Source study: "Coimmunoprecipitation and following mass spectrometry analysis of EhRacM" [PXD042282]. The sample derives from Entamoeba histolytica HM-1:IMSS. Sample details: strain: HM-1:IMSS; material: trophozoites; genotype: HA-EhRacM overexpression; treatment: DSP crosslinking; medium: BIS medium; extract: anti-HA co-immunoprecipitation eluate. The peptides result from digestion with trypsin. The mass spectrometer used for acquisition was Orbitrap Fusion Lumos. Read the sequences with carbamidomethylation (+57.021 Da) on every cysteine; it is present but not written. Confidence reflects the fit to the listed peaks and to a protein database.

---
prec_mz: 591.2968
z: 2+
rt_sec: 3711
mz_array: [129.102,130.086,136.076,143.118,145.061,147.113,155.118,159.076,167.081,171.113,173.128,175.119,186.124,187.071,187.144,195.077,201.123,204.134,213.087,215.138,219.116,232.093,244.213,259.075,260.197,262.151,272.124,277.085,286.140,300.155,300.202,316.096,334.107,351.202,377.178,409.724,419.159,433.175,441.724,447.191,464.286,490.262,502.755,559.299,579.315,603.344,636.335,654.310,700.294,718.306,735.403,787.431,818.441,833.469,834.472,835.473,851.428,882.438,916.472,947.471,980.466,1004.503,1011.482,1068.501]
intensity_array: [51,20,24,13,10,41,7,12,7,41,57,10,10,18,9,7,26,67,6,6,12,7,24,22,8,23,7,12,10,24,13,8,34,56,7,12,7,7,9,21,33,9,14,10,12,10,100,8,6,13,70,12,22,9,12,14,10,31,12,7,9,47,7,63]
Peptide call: IGEM(+15.99)VGDIFGK
Est. probability: 0.99
Alternative assignments: nothing close
Mods: oxidation on M4 | Chemical formula: C52H84N12O17S | Calculated monoisotopic mass: 1180.5798 Da | Intensity explained: 71% | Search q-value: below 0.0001 | Protein's organism: Entamoeba histolytica
Labelled peaks: y1-H2O 129.102; y1-NH3 130.086; a2 143.118; y1 147.113; int GE-CO 159.076; b2 171.113; y2-H2O 186.124; int GE 187.071; y2 204.134; int EM(+15.99)-H2O 259.075; int VGD 272.124; int EM(+15.99) 277.085; int GDI 286.140; b3 300.155; int GEM(+15.99)-H2O 316.096; int GEM(+15.99) 334.107; y3 351.202; y8-CH4SO++ 409.724; int M(+15.99)VGD 419.159; int GEM(+15.99)V 433.175; y8++ 441.724; b4 447.191; y4 464.286; precursor-CH4SO++ 559.299; y5 579.315; y6 636.335; b7-CH4SO 654.310; b7-H2O 700.294; b7 718.306; y7 735.403; y8-CH4SO 818.441; y8 882.438; y10-CH4SO 1004.503; y9 1011.482; y10 1068.501